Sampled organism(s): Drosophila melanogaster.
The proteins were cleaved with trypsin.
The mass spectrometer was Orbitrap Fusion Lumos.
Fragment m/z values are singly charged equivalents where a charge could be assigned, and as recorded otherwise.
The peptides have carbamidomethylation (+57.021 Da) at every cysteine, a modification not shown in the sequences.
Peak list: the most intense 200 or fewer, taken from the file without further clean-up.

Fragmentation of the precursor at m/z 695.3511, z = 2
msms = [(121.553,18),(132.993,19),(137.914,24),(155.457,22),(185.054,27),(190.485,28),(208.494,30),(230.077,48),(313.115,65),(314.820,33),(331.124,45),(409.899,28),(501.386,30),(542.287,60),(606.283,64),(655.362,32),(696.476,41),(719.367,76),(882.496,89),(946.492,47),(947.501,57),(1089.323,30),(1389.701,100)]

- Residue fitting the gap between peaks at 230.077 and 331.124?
  The separation is 101.047, consistent with threonine (T) at residue mass 101.048.

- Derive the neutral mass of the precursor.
  In daltons, 1388.688, from (m/z − 1.00728) × 2.

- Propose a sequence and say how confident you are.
  DNTINLIHM[Oxidation]FR
Reliability: 99%

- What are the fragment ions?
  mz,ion
230.08,b2
313.12,b3-H2O
331.12,b3
542.29,y4-CH4SO
606.28,y4
719.37,y5
882.50,y7-CH4SO
946.49,y7
1389.70,p

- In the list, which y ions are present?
  y4, y5 and y7.

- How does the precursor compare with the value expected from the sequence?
  Compared with the calculated m/z (695.3508), the error amounts to +0.4 ppm.

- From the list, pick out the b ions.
  b2 and b3.

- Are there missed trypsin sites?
  No missed sites.